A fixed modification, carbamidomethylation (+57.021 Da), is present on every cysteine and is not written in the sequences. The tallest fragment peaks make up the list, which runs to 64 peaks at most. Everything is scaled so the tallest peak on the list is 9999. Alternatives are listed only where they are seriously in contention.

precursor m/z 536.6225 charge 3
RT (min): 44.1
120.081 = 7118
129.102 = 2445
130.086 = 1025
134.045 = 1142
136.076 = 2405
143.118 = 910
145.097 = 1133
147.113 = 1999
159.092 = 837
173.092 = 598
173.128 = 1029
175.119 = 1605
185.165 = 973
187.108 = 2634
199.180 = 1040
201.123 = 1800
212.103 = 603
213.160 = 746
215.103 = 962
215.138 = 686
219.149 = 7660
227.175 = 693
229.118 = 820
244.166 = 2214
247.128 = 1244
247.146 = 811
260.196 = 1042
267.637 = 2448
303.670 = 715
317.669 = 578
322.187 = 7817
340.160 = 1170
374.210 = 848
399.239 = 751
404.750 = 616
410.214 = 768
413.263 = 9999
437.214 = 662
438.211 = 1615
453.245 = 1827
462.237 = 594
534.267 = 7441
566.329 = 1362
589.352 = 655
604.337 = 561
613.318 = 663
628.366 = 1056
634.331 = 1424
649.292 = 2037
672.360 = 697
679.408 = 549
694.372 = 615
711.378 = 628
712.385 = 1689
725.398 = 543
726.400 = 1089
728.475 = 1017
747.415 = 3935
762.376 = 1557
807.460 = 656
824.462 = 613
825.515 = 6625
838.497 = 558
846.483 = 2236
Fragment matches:
120.08	immonium F
145.10	a2
173.09	b2
175.12	y1
267.64	y4++
317.67	b6++
322.19	y2
374.21	b7++
410.21	a4
437.21	y3
438.21	b4
534.27	y4
634.33	b6
649.29	y5
747.42	b7
762.38	y6
846.48	b8
Shortlist: {"TAQHPVLVLDPDFR": "99%"}
Modifications: none; Intensity explained: 38%; Backbone bonds with an ion: 10 of 13; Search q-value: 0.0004; Protein: PX domain-containing protein (PSYICH_LOCUS13221, A0A9P0D2J9); Location: 193-206; Measured neutral mass: 1606.846 Da

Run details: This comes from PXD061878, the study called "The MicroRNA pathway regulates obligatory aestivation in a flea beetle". Taxon: Psylliodes chrysocephalus. The sample: material: whole body, adult females (pool of 4). Enzyme used for proteolysis: trypsin. Acquisition details: instrument Q Exactive, fragmentation HCD.